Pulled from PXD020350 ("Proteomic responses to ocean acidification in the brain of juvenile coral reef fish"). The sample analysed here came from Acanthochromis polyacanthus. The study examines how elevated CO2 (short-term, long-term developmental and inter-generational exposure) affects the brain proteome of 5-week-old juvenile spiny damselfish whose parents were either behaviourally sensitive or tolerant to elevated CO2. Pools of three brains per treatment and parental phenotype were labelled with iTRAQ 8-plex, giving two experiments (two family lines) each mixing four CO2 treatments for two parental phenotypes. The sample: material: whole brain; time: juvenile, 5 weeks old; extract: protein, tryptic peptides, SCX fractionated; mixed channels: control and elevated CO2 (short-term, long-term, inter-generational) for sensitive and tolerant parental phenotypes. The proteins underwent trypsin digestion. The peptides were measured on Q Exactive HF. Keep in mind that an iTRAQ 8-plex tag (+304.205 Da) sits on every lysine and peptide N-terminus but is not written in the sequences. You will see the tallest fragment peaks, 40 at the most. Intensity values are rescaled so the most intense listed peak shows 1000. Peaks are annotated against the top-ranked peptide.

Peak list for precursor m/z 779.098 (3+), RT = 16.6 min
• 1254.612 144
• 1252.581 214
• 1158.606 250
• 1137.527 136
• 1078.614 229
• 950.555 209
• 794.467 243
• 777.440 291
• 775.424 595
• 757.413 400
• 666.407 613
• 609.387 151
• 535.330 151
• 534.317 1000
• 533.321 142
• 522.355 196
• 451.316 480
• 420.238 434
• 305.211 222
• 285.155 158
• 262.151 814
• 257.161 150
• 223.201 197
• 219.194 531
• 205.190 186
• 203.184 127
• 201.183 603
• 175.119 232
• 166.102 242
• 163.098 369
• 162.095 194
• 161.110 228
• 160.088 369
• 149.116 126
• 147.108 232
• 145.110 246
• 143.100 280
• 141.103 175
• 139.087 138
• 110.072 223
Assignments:
  451.316 y(1)
  522.355 y(2)
  609.387 y(3)
  666.407 y(4)
  794.467 y(5)
  950.555 y(7)
  1078.614 y(9)
  534.317 b(3)
  775.424 b(6)
  1158.606 b(11)
  777.440 y(5)-NH3
  757.413 b(6)-H2O
  285.155 internal GVQ
  305.211 cleaved tag
Top hit: TGAPGSPGTGAVGAGVQGSAK, near certain
Chemical formula: C85[13C]14H167N29[15N]2O33
Monoisotopic mass: 2334.2753 Da
Intensity explained: 42%